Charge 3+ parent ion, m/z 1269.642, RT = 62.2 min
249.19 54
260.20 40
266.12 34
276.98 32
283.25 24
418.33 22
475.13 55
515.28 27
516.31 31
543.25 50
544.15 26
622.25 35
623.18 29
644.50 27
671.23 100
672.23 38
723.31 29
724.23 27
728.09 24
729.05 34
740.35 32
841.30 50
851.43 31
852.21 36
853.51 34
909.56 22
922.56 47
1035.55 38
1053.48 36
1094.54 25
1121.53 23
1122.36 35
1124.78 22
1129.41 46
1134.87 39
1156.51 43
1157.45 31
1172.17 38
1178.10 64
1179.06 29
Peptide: YIEHQGITTIWLTSSLFNHLTEQNEQTFSQLK
Est. probability: 99%
Modified residues: none | Molecular formula: C172H260N44O54 | Calculated mass: 3805.8952 Da | Backbone bonds with an ion: 15 of 31 | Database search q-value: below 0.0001 | Protein: Plipastatin synthase subunit C (ppsC, P39847) | Protein's organism: Bacillus subtilis | Stretches of unproven order: Y1-I2, E3-H4, G6-I7, T8-I10, W11-L16, F17-N18, T21-Q23, N24-E25, S29-Q30, L31-K32
Peak annotations:
260.20 y2
475.13 y4
622.25 y5
723.31 y6
851.43 y7
1094.54 y9
276.98 b2
543.25 b4
671.23 b5
841.30 b7
1156.51 b10
922.56 b16^2
1053.48 b18^2
1121.53 b19^2
1178.10 b20^2
249.19 a2
515.28 a4
728.09 b6 or b12^2
672.23 b5 isotope
1157.45 b10 isotope

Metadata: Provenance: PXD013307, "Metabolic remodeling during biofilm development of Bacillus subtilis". The sample was prepared from Bacillus subtilis subsp. subtilis NCIB 3610 = ATCC 6051 = DSM 10. Experimental condition: strain: NCIB 3610; material: pellicle biofilm cells; time: 32 h. Digest: trypsin. The technique used to fragment the peptides was HCD. The fragment scans are low resolution (about ±0.5 m/z).